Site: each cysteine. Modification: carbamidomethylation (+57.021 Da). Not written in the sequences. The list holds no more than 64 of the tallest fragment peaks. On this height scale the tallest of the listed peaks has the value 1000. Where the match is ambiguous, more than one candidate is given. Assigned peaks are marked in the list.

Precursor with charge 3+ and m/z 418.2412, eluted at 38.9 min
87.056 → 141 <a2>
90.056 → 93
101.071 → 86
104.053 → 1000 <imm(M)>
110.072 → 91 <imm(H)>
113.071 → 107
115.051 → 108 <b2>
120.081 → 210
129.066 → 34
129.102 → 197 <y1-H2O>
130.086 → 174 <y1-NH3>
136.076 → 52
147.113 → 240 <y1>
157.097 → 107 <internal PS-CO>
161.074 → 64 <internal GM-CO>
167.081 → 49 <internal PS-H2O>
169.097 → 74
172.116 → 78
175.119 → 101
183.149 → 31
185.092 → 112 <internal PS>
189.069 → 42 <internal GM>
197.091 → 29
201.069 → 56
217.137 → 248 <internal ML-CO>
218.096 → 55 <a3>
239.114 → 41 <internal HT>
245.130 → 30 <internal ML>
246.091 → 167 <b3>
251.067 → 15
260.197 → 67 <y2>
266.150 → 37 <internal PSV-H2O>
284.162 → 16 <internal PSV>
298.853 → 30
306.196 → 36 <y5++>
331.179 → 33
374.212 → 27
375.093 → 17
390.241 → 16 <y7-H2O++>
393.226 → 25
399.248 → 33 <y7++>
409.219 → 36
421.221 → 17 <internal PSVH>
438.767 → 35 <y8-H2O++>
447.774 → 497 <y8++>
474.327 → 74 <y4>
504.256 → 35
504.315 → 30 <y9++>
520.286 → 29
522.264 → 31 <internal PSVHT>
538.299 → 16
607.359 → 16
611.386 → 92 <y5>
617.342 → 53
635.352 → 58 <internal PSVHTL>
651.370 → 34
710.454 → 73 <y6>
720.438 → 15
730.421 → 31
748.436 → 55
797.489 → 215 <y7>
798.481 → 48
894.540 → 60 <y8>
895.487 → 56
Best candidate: GGMLPSVHTLLK
Confidence in the match: very strong, 99%
Share of listed intensity explained: 74%
Cleavages seen: 9 of 11
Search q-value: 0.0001
Organism: Myxococcus xanthus
Precursor neutral mass: 1251.702 Da

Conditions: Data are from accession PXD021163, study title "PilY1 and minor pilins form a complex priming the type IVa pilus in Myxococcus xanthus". Sample: Myxococcus xanthus DK 1622. Experimental condition: strain: DK1622 derivative. The proteins were cleaved with trypsin. Source instrument: Q Exactive.